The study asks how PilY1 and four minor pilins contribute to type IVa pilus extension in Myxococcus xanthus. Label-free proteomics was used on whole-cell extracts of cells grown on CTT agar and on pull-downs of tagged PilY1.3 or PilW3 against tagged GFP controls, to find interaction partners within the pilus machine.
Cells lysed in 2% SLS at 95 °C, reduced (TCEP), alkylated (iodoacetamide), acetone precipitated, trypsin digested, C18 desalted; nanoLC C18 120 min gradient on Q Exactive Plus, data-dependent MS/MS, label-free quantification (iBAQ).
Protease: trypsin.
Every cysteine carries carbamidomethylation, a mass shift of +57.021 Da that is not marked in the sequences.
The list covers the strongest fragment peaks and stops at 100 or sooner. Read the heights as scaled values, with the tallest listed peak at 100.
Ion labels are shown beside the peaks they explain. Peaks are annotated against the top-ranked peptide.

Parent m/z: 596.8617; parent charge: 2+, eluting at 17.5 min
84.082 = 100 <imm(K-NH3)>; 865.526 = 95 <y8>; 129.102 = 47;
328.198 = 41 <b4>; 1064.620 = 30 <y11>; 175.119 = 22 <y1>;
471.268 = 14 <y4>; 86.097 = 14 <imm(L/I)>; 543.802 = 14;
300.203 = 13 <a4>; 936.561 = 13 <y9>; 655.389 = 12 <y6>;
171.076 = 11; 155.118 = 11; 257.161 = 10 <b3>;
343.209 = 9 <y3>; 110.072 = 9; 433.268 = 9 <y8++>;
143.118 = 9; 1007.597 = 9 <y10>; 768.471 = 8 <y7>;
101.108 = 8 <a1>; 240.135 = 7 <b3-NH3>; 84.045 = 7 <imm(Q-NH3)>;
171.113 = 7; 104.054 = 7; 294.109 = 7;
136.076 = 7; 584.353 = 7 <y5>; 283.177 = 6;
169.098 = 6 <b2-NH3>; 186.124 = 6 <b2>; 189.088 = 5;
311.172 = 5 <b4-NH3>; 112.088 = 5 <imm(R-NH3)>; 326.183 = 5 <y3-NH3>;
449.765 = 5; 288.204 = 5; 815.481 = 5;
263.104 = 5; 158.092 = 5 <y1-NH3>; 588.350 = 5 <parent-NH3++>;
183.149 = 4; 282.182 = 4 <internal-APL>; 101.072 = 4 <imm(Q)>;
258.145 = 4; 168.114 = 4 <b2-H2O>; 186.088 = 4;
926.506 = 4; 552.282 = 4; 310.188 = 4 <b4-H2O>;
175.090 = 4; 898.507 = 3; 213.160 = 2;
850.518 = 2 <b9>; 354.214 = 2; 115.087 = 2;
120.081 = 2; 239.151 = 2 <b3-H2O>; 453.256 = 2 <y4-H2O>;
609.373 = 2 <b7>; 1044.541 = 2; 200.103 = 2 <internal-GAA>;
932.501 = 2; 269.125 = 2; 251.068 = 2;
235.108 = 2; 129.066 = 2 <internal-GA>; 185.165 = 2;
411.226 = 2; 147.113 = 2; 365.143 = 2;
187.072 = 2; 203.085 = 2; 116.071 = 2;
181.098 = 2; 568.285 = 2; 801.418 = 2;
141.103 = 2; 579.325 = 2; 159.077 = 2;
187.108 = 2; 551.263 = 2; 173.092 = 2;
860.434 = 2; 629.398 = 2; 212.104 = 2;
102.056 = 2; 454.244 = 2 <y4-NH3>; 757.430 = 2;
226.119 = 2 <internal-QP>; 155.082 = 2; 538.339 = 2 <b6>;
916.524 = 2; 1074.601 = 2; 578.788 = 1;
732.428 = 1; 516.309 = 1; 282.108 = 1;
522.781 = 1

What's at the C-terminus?
That is arginine (R).

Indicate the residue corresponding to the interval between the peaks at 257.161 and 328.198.
The gap equals 71.037 and corresponds to alanine (A), which has a residue mass of 71.037.

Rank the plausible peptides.
KGAAPLAIQPAR (prob. 99%)

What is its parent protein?
Aldehyde dehydrogenase (MXAN_6986, Q1CWX3), residues 99 to 110.